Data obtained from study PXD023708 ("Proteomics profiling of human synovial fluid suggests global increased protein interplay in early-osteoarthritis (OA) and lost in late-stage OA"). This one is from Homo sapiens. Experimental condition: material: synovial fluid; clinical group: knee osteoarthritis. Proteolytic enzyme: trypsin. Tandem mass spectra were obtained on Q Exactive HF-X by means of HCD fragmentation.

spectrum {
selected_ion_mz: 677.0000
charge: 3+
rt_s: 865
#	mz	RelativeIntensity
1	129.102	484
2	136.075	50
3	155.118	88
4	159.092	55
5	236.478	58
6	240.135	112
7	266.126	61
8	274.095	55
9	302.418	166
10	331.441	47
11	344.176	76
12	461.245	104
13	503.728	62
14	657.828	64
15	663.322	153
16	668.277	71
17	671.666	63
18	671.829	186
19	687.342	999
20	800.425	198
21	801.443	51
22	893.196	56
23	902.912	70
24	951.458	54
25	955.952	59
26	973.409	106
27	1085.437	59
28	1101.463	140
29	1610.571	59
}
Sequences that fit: no reliable match
Observed mass: 2027.978 Da